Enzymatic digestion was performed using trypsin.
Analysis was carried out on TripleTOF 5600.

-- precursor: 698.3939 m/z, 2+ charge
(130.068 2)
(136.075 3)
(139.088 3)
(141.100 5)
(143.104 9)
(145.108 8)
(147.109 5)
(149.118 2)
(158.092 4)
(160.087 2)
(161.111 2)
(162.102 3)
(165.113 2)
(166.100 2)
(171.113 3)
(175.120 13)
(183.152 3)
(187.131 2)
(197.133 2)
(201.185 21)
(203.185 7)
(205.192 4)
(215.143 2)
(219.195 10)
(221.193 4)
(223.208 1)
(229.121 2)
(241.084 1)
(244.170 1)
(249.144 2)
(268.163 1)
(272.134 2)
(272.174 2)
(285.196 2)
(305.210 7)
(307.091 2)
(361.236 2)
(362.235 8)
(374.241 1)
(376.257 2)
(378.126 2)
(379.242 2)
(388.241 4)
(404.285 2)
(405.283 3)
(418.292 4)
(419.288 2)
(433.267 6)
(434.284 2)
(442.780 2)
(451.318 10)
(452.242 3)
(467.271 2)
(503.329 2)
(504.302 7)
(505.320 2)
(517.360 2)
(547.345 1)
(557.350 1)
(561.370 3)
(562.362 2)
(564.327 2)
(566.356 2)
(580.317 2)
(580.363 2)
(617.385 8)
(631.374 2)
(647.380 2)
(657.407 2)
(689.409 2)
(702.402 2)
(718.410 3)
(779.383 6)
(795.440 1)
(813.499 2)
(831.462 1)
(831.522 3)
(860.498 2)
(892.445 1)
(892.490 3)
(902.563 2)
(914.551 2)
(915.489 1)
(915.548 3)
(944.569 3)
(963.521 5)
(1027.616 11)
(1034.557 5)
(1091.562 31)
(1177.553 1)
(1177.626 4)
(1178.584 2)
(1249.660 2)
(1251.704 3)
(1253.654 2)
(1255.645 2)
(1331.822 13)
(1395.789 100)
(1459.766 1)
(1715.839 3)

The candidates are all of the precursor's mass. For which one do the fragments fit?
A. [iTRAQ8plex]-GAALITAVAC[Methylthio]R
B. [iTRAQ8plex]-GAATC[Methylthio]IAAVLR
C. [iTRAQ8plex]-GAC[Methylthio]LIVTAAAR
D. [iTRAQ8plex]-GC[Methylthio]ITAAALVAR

Answer A: [iTRAQ8plex]-GAALITAVAC[Methylthio]R.

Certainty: 0.99
Peak assignments: 158.09: y_1-17; 175.12: y_1; 307.09: y_2-17; 362.24: b_1; 378.13: y_3-17; 405.28: a_2; 433.27: b_2; 504.30: b_3; 617.39: b_4; 779.38: y_7; 813.50: b_6-18; 831.52: b_6; 892.49: y_8; 902.56: b_7; 963.52: y_9; 1034.56: y_10